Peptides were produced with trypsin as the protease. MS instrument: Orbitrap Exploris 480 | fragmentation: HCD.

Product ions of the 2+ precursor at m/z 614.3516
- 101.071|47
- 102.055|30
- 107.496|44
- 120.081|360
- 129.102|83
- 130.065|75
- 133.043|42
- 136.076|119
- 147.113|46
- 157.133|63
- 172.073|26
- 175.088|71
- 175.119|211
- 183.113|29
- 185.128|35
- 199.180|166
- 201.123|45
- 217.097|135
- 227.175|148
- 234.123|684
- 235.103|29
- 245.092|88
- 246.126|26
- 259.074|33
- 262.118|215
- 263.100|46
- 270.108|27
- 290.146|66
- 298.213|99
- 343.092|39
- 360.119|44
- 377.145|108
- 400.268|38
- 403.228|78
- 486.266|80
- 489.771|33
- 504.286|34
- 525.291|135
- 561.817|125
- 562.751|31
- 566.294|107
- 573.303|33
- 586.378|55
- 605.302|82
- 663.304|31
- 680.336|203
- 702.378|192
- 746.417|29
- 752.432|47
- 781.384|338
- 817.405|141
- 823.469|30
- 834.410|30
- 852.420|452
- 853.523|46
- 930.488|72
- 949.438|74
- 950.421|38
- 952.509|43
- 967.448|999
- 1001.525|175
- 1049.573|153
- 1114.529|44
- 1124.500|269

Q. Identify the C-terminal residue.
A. It is lysine (K).

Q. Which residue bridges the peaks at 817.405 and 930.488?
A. Taking the difference yields 113.083, in agreement with leucine or isoleucine (L/I), residue mass 113.084.

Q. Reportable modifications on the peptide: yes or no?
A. The answer is no.

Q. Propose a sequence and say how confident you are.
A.
* ILAIDPTNATAK: 0.99

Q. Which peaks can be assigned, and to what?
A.
129.102	y1-H2O
147.113	y1
199.180	a2
201.123	y2-NH3
227.175	b2
298.213	b3
486.266	y5-H2O
702.378	y7
817.405	y8
930.488	y9
1001.525	y10
Likely interfering peptide: NFDATNYIDR/2 at m/z 614.78, with y1 175.119, b2 262.118, y2 290.146, b3 377.145, y3 403.228, y4 566.294, y5 680.336, y6 781.384, y7 852.420, y8 967.448